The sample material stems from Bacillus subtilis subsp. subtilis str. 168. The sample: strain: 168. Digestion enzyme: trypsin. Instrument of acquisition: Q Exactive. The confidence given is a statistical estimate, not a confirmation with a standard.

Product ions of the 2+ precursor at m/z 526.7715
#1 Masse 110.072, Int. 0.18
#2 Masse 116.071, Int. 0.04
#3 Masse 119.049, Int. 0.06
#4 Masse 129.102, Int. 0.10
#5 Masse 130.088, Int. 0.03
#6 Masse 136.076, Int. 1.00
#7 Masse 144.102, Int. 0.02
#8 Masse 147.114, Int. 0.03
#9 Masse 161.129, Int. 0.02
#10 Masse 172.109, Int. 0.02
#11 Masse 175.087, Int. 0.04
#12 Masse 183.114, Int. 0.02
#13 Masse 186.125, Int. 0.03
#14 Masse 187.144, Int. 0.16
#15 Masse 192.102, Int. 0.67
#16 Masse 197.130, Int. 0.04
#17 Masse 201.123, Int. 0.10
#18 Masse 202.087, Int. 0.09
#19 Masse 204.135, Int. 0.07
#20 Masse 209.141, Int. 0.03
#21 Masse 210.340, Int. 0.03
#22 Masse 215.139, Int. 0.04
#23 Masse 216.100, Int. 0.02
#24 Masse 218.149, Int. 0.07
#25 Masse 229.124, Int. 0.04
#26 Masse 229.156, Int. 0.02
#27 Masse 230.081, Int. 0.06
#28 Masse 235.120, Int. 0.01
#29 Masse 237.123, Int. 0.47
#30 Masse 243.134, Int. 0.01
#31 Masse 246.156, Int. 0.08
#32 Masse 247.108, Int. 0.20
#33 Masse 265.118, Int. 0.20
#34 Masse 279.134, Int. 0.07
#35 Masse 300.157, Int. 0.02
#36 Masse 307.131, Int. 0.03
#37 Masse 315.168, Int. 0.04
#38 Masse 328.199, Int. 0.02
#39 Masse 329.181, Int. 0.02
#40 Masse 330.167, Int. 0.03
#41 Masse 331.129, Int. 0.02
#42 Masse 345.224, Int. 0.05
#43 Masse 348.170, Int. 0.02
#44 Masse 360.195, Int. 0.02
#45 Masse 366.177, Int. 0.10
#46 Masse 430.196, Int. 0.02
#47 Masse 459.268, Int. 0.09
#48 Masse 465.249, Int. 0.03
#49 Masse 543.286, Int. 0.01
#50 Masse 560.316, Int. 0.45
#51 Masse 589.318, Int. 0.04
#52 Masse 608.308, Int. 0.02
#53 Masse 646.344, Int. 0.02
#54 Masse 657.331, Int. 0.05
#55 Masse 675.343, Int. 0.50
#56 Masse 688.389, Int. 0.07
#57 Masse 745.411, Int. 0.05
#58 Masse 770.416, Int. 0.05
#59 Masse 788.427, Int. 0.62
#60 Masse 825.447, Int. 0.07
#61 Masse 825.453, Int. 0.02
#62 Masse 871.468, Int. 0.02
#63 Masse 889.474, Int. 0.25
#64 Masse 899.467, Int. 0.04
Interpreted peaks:
y2 +GR[Methyl]	246.16
y3 +V	345.22
y4 +N	459.27
y5 +T	560.32
y6 +D	675.34
y7 +L	788.43
y8 +T	889.47
b2 +YT	265.12
y1-NH3	172.11
y3-NH3	328.20
y5-NH3	543.29
y6-H2O	657.33
y7-H2O	770.42
y8-H2O	871.47
b2-H2O	247.11
b3-H2O	360.20
a2	237.12
int. TL-CO	187.14
int. TL-H2O	197.13
int. TL	215.14
int. TN	216.10
int. TNV	315.17
int. TLD	330.17
int. DTNV	430.20
imm(Y)	136.08
Match: YTLDTNVGR[Methyl]
Conf.: 90%
Next best: none in contention
Precursor error: -1.3 ppm
Cleavages seen: 7 of 8
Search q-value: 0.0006
Observed mass: 1051.528 Da
Residues whose order the peaks leave open: G8-R9